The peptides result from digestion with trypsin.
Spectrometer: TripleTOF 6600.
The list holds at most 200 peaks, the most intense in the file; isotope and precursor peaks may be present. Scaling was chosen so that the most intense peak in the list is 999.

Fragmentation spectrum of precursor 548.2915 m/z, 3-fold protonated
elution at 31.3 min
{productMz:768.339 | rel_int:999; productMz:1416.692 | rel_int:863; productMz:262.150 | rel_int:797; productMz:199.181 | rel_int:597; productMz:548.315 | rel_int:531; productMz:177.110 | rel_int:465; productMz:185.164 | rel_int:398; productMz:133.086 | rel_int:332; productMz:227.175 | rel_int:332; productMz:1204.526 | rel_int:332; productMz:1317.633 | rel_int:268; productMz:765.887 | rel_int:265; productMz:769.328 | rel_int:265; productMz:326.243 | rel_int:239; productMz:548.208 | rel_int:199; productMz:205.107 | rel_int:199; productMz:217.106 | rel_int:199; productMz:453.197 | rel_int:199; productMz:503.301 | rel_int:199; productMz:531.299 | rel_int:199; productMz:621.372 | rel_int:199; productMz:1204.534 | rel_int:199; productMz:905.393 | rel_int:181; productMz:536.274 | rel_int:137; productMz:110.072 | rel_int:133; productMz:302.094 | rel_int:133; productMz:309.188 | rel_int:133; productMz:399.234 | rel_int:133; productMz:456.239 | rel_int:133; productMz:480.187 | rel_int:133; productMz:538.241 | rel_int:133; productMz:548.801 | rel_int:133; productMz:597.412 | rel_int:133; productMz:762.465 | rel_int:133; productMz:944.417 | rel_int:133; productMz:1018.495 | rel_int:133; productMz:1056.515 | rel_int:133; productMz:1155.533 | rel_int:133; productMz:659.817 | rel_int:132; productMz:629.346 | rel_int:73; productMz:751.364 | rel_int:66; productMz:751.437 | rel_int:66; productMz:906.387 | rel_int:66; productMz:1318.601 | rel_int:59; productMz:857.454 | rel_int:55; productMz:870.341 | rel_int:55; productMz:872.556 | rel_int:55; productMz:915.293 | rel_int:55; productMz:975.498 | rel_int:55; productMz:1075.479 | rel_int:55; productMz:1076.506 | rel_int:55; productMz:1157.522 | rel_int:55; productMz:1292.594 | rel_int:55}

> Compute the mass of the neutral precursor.
Mass (neutral) 1641.853 Da, computed as (m/z − 1.00728) × 3.

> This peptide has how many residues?
Number of residues: 14.

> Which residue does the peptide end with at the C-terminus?
R = arginine.

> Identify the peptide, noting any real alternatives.
- ILVIEGLHPMYDSR (confident, 99%)

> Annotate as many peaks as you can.
768.339,y6
1416.692,y12
262.150,y2
199.181,a2
227.175,b2
1317.633,y11
326.243,b3
453.197,y7++
1204.534,y10
905.393,y7
110.072,immonium H
1018.495,y8
1075.479,y9

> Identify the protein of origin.
Phosphoribulokinase (LOC101503694, A0A1S2YZN3), residues 179 to 192.

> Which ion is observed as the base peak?
At m/z 768.339 the ion is y6, which denotes the last 6 residues (PMYDSR), charge 1+.

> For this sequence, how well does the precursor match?
The error is -1.3 ppm, given a calculated m/z of 548.2922.